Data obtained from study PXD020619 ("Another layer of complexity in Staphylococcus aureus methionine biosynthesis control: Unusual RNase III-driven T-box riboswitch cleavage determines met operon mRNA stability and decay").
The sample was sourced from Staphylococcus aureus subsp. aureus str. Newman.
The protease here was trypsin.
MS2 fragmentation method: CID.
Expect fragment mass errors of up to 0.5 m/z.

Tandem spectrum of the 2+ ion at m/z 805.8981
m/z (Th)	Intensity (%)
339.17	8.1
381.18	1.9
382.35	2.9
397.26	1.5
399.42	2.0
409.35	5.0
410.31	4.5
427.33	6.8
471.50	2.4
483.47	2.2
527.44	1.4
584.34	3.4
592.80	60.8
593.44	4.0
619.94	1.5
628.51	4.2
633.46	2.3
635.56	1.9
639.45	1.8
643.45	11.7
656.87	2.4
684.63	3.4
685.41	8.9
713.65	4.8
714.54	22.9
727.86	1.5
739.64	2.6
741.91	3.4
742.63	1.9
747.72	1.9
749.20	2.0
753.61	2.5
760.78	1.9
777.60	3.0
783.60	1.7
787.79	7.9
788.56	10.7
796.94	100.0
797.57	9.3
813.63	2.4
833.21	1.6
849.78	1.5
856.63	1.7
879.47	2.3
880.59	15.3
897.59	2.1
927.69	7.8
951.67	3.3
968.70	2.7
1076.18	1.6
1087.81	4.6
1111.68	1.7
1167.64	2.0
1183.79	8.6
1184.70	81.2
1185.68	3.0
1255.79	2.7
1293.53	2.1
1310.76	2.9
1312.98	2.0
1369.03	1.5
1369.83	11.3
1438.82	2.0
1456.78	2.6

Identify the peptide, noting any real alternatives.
{"QIGGAPC(cam)NVAC(cam)TVQK(+8)": "very high, 99%"}

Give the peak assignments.
b4-NH3 at 339.17, y3 at 382.35, a5 at 399.42, b5-H2O at 409.35, b5 at 427.33, y4 at 483.47, y10 2+ at 592.80, y11 2+ at 628.51, y5 at 643.45, y12 2+ at 656.87, y13 2+ at 685.41, y6 at 714.54, p-H2O 2+ at 796.94, y7 at 813.63, b9-H2O at 879.47, b9-NH3 at 880.59, b9 at 897.59, y8 at 927.69, b10-NH3 at 951.67, b10 at 968.70, y9 at 1087.81, y10-NH3 at 1167.64, y10 at 1184.70, y10 iso1 at 1185.68, y11 at 1255.79, b13-H2O at 1310.76, y13 at 1369.83, b14-H2O at 1438.82, b14 at 1456.78

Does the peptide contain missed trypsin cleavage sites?
The peptide contains none.